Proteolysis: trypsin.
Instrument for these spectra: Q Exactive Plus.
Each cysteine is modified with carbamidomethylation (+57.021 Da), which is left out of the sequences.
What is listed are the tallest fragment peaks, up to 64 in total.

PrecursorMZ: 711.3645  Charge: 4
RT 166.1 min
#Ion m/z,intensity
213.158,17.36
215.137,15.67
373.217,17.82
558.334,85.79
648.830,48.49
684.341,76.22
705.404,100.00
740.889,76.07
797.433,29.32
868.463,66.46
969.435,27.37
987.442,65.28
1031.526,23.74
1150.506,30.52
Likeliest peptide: APSAEVEMTAYVLLAYLTSESSRPTR (strong)
Molecular formula: C124H200N32O42S
Monoisotopic mass: 2841.4219 Da
Mass error: +2.5 ppm
Intensity explained: 59%
Backbone bonds with an ion: 7 of 25
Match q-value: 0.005
Observed mass: 2841.429 Da
Order not shown by the fragments: A1-A10, Y16-R23, P24-R26
Peak annotations: 684.341 y12 2+; 740.889 y13 2+; 987.442 b10; 648.830 y11 2+; 1150.506 b11; 797.433 y14 2+; 969.435 b10-H2O; 373.217 y3; 213.158 int(VL); 215.137 int(LT)